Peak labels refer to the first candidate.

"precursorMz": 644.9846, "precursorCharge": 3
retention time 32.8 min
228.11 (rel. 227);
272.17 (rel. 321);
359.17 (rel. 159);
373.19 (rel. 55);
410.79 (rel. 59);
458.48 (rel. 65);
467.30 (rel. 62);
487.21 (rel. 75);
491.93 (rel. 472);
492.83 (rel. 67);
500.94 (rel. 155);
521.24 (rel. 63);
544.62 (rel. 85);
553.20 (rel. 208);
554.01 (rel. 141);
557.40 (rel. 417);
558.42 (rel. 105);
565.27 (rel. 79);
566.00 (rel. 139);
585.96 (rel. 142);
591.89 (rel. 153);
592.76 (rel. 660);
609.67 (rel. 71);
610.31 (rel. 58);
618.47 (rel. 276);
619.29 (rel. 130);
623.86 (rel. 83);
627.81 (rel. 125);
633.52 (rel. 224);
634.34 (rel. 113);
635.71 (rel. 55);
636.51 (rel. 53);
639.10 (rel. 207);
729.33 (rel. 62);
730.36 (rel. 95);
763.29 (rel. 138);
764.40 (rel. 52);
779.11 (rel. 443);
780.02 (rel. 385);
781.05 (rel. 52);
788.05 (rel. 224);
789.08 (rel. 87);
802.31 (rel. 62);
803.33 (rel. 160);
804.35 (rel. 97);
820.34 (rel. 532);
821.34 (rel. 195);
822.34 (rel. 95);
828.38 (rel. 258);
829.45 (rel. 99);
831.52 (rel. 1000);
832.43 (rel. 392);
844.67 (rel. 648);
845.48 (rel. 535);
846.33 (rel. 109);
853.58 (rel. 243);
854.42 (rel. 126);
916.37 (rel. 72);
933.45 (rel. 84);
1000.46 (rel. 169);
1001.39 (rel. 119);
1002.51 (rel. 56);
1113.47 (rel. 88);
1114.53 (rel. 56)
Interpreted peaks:
b(2): 228.11
y(2): 272.17
b(3): 359.17
y(3): 373.19
y(7)++: 410.79
y(8)++: 467.30
y(4): 487.21
b(9)-H2O++: 491.93
b(9)++: 500.94
y(10)++: 553.20
b(10)++: 557.40
b(11)++: 585.96
precursor-H2O+++: 639.10
b(6): 729.33
y(13)-H2O++: 730.36
y(6): 763.29
y(6) isotope: 764.40
y(14)++: 788.05
y(7)-H2O: 802.31
y(7)-NH3: 803.33
y(7)-NH3 isotope: 804.35
y(7): 820.34
y(7) isotope: 821.34
b(7): 828.38
b(7) isotope: 829.45
b(15)++: 831.52
y(15)++: 853.58
y(8)-NH3: 916.37
y(8): 933.45
b(9): 1000.46
b(9) isotope: 1001.39
b(10): 1113.47
b(10) isotope: 1114.53
Top candidate: VQMPC[+57.0215]LVTALGEM[+15.9949]NTPR
Certainty: 99%
Molecular formula: C80H137N23O26S3 | Calculated monoisotopic mass: 1931.9267 Da | Share of listed intensity explained: 53% | Bond coverage: 10 of 16 | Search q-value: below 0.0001 | Observed mass: 1931.932 Da

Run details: The sample analysed here came from Eubacterium limosum. Experimental condition: strain: ATCC 8486; genome: CP019962.1; material: cells; treatment: gamma-butyrobetaine as growth substrate; dose: 50 mM; medium: defined anaerobic low salt medium. The sample was digested using trypsin. Instrument | Orbitrap Fusion. Fragment m/z values are accurate only to about 0.5.